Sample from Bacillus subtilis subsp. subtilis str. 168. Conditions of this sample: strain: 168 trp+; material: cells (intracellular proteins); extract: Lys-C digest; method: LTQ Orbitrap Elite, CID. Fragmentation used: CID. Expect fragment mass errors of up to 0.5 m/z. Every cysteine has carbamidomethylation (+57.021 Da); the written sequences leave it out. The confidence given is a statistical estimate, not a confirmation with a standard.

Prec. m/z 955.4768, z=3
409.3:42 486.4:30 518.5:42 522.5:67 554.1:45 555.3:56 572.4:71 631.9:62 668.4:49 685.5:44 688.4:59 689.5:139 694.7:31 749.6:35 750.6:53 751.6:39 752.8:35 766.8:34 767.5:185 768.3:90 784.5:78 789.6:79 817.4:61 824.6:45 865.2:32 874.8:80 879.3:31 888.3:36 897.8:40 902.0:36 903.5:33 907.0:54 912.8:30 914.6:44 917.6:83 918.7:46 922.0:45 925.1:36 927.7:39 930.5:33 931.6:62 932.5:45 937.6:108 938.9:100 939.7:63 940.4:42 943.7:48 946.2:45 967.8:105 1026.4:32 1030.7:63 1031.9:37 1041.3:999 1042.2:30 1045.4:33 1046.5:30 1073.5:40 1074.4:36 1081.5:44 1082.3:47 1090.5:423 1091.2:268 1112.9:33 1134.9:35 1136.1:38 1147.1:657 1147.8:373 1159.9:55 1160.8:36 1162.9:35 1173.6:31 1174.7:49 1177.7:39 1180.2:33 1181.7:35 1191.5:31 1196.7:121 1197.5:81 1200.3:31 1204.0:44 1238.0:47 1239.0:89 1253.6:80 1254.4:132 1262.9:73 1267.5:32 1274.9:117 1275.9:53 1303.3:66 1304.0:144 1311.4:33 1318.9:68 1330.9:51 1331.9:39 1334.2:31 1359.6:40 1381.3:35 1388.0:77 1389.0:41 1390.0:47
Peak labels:
1262.9 → y12
689.5 → y13^2+ +N[Deamidated]
874.8 → y17^2+
967.8 → y19^2+ +GE
1041.3 → y20^2+ +F
1090.5 → y21^2+ +V
1147.1 → y22^2+ +L
1196.7 → y23^2+ +V
1253.6 → y24^2+ +N
917.6 → y26^3+ +DE
572.4 → b5
685.5 → b6 +L
784.5 → b7 +V
931.6 → b8 +F
1239.0 → b24^2+
767.5 → y15^2+ or b7-NH3
932.5 → b8 isotope
Putative peptide: NDENVLVFGEDVGVN[Deamidated]GGVFRATEGLQK
Est. probability: 95%
Runners-up: none
PTMs: deamidation on N15 | Monoisotopic mass: 2863.3988 Da | Error: +3.4 ppm | Bond coverage: 11 of 26 | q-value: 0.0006 | From protein: Pyruvate dehydrogenase E1 component subunit beta (pdhB, P21882) | Protein's organism: Bacillus subtilis